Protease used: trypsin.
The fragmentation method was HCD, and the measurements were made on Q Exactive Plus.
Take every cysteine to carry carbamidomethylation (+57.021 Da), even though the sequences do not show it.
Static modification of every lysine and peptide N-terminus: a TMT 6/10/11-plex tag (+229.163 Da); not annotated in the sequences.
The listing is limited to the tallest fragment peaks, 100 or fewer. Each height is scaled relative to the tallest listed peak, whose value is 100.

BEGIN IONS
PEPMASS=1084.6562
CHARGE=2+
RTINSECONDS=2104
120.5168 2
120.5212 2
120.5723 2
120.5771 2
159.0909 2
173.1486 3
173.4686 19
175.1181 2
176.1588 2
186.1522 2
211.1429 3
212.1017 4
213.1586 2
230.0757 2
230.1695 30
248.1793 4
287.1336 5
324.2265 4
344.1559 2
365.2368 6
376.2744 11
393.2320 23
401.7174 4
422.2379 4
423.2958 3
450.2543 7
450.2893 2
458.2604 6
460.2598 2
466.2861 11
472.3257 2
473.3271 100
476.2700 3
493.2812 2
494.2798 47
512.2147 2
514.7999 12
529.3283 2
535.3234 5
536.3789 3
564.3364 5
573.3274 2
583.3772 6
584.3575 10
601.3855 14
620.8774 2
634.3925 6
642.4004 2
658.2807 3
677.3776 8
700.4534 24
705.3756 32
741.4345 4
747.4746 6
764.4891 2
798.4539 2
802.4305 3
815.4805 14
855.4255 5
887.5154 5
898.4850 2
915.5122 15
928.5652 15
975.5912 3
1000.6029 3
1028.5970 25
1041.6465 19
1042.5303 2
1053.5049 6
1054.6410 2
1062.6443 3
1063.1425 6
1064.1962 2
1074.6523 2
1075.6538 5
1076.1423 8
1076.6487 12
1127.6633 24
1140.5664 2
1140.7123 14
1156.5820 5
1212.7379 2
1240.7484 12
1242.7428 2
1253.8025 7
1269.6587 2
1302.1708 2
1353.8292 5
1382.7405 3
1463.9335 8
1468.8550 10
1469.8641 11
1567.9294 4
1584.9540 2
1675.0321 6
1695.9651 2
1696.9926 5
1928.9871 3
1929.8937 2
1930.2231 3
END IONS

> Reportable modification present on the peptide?
None.

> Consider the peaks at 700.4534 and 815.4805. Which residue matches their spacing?
It works out to 115.0271, which fits aspartate (D) (residue mass 115.0269).

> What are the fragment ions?
- y1, 376.27
- y2, 473.33
- y3, 601.39
- y4, 700.45
- y5, 815.48
- y6, 928.57
- y7, 1041.65
- y8, 1140.71
- y9, 1253.80
- y11, 1463.93
- y13, 1675.03
- b1, 393.23
- b2, 494.28
- b4, 705.38
- b5, 802.43
- b6, 915.51
- b7, 1028.60
- b8, 1127.66
- b9, 1240.75
- b10, 1353.83
- b11, 1468.86
- b12, 1567.93
- y3-18, 583.38
- y3-17, 584.36
- y5-17, 798.45
- b2-18, 476.27
- b3-18, 573.33
- b6-17, 898.49
- a1, 365.24
- a2, 466.29
- a4, 677.38
- a6, 887.52
- a7, 1000.60
- precursor-18(2+), 1075.65
- precursor-17(2+), 1076.14
- PL internal, 211.14
- PN internal, 212.10
- LV internal, 213.16
- PLL internal, 324.23
- PNPL internal, 422.24
- PLLV internal, 423.30
- PNPLL internal, 535.32
- PLLVI internal, 536.38
- PNPLLV internal, 634.39
- whole tag, 230.17
- precursor-17(2+) 13C, 1076.65
- b11 13C, 1469.86

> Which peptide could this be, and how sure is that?
YTPNPLLVIIDVQPK
Certainty: secure, 99%
Also possible: none in contention

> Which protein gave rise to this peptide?
26S proteasome regulatory subunit-like protein (CTHT_0005020, G0RY12, Chaetomium thermophilum), residues 124 to 138.

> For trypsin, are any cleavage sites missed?
No.

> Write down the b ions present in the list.
b1, b2, b4, b5, b6, b7, b8, b9, b10, b11 and b12.

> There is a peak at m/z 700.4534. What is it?
m/z 700.4534 represents y4, namely the last 4 residues (VQPK), charge 1+.